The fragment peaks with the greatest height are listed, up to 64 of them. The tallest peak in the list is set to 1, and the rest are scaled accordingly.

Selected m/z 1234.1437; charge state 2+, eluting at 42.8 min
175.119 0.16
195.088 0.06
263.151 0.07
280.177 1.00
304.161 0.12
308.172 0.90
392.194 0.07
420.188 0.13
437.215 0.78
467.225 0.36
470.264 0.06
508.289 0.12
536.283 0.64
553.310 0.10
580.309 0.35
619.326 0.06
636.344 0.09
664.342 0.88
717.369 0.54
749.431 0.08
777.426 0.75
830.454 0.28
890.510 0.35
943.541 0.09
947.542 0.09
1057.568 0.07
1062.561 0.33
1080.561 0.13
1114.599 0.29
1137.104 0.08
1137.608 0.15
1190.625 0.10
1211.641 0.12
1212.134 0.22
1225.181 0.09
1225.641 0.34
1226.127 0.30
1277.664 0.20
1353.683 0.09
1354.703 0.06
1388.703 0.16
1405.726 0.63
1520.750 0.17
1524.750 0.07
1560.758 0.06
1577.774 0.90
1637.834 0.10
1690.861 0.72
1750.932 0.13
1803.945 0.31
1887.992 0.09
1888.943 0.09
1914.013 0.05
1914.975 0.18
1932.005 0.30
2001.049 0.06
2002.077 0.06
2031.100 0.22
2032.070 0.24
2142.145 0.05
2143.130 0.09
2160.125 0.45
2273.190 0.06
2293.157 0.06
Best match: (cam)-HIEVQILGDQYGNILHLYER
Chance of being right: 65%
Other candidates: H(cam)IEVQILGDQYGNILHLYER (confidence 25%)
Observed mass: 2466.273 Da
Peak labels under the best match: 175.119 y1 | 195.088 b1 | 280.177 a2 | 304.161 y2 | 308.172 b2 | 437.215 b3 | 467.225 y3 | 470.264 internal IEVQ | 508.289 a4 | 536.283 b4 | 580.309 y4 | 636.344 a5 | 664.342 b5 | 717.369 y5 | 749.431 a6 | 777.426 b6 | 830.454 y6 | 890.510 b7 | 943.541 y7 | 947.542 b8 | 1062.561 b9 | 1080.561 y18++ | 1114.599 y9 | 1137.104 y19++ | 1137.608 y19++ 13C | 1190.625 b10 | 1225.641 precursor-NH3++ | 1277.664 y10 | 1353.683 b11 | 1388.703 y11-NH3 | 1405.726 y11 | 1520.750 y12 | 1524.750 b13 | 1560.758 y13-NH3 | 1577.774 y13 | 1637.834 b14 | 1690.861 y14 | 1750.932 b15 | 1803.945 y15 | 1887.992 b16 | 1914.975 y16-NH3 | 1932.005 y16 | 2001.049 b17 | 2160.125 y18 | 2273.190 y19 | 2293.157 b19

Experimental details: In terms of species, the sample is from Homo sapiens. Sample conditions: strain: HepG2; material: cells; genotype: overexpression of Flag/SBP-tagged PHF2; extract: streptavidin affinity pull-down; treatment: bait: Flag/SBP-PHF2. Digestion: trypsin. Note that the data were acquired on Q Exactive with HCD fragmentation.